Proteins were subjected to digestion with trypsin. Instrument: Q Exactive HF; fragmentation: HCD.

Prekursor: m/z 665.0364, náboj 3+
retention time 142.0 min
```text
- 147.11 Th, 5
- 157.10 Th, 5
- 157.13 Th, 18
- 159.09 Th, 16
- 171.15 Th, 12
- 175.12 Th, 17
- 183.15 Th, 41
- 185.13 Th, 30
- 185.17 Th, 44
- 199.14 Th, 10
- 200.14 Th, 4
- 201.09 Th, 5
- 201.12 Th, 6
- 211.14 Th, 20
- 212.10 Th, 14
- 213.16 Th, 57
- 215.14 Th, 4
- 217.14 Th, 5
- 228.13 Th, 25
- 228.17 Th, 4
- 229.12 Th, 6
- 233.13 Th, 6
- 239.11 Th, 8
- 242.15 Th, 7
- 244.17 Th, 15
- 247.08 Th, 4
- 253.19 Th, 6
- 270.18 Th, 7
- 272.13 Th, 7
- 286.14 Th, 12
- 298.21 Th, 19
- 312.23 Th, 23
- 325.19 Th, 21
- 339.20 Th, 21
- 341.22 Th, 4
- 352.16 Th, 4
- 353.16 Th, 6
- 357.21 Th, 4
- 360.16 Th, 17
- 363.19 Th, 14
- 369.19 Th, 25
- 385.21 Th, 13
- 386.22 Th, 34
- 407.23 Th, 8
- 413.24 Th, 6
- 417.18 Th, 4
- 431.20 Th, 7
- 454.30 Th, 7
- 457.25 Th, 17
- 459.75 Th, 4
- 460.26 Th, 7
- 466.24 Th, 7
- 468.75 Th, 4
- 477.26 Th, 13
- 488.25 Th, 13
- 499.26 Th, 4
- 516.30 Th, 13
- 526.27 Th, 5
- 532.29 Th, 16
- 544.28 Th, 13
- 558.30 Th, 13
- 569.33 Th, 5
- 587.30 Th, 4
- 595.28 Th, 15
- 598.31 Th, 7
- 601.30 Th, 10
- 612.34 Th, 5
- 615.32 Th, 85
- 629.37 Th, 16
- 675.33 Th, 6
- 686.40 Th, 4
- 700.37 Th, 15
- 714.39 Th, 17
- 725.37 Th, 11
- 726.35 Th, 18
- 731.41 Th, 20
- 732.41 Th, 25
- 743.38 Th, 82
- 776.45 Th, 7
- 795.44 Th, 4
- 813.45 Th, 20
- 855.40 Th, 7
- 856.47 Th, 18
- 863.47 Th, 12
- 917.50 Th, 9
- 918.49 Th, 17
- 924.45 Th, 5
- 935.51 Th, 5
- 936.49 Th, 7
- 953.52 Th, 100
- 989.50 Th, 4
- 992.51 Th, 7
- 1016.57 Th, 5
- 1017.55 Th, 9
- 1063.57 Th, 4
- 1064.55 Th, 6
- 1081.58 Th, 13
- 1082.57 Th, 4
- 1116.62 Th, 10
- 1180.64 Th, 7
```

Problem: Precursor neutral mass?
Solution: The expression (m/z − 1.00728) × 3 evaluates to 1992.087 Da.

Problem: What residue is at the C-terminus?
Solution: Arginine, written R.

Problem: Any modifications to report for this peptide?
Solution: No modifications to list.

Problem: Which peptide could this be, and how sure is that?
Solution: LAIMDLGVVQPLQGTAPNR, 99%

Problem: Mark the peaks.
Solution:
y9	953.52
y6	615.32
y7	743.38
internal PL-28	183.15
y3	386.22
b2	185.13
y3-17	369.19
internal VQ	228.13
internal QPL	339.20
internal VQP	325.19
b8	813.45
internal PL	211.14
b3	298.21
y7-17	726.35
a2	157.13
y8	856.47
b7	714.39
y4	457.25
y1	175.12
internal IMD	360.16
y10-18^2	532.29
internal PN	212.10
y7-18^2	363.19
y10	1081.58
y5	558.30
internal DLGV	385.21
y9^2	477.26
b5	544.28
internal VV-28	171.15
internal DLG	286.14
y7-18	725.37
internal VV	199.14
internal LGV	270.18
y11	1180.64
internal LQ	242.15
internal AIMD	431.20
y9-17	936.49
internal DL-28	201.12
internal DL	229.12
y10-17	1064.55
y9-18	935.51
b5-18	526.27
internal GV	157.10
internal MDLG	417.18
internal MD	247.08
internal VQ-28	200.14
b8-18	795.44
y9-17^2	468.75
y10-18	1063.57

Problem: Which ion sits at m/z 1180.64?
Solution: mz=1180.64; ion=y11; description=the last 11 residues (VQPLQGTAPNR), charge 1+

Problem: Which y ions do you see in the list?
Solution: y1, y3, y4, y5, y6, y7, y8, y9, y10 and y11.